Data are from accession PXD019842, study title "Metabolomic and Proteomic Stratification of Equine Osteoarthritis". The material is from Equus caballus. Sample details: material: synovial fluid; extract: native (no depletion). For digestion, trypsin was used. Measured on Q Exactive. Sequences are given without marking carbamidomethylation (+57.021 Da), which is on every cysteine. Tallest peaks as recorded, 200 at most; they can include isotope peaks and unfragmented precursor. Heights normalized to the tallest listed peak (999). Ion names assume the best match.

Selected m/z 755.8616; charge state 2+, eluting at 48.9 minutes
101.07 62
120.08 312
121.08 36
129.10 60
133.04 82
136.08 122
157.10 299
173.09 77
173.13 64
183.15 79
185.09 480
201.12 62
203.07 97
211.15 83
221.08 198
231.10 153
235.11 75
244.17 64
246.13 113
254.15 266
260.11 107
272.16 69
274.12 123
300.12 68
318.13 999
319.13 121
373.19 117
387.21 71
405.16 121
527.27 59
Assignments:
| m/z | ion |
|---|---|
| 221.08 | y2 +SD |
| 318.13 | y3 +P |
| 405.16 | y4 +S |
| 173.09 | b2 +AT |
| 272.16 | b3 +V |
| 203.07 | y2-H2O |
| 300.12 | y3-H2O |
| 254.15 | b3-H2O |
| 244.17 | a3 |
| 157.10 | int SP-CO |
| 173.13 | int TV-CO |
| 185.09 | int SP |
| 201.12 | int TV |
| 235.11 | int FS |
| 246.13 | int CL-CO |
| 260.11 | int VC |
| 274.12 | int CL |
| 373.19 | int VCL |
| 387.21 | int CLI |
| 120.08 | immonium F |
| 133.04 | immonium C(cam) |
| 121.08 | immonium F iso1 |
| 319.13 | y3 iso1 |
Plausible peptides:
- ATVVCLISDFSPSD | fairly confident
Monoisotopic mass: 1509.7021 Da
Bond coverage: 5 of 13
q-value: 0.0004
Neutral mass: 1509.709 Da
Residues whose order the peaks leave open: A1-T2, V4-F10, S13-D14